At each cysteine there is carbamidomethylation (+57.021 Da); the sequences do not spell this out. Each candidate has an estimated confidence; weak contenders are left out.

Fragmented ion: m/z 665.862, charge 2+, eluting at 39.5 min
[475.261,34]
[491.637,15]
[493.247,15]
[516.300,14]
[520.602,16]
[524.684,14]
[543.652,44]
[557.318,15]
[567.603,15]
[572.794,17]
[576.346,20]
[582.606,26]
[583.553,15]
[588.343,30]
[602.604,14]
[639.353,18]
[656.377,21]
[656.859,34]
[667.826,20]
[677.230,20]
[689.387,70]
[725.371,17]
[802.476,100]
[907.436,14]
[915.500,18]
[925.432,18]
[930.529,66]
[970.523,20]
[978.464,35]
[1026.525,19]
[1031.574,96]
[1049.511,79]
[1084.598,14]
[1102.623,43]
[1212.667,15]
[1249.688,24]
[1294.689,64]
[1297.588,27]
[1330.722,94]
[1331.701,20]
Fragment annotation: 475.261 y4, 516.300 y9^2+, 588.343 y5, 656.859 parent-H2O^2+, 689.387 y6, 725.371 b7-H2O, 802.476 y7, 930.529 y8, 1031.574 y9, 1084.598 y10-H2O, 1102.623 y10, 1330.722 parent
Best hit: EVATQLTLQTAR (confidence 99%)
PTMs: none | Formula: C56H99N17O20 | Monoisotopic mass: 1329.7252 Da | Matched intensity: 48% | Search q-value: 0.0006 | Neutral mass: 1329.709 Da

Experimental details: Digestion enzyme: trypsin. Recorded on timsTOF Pro.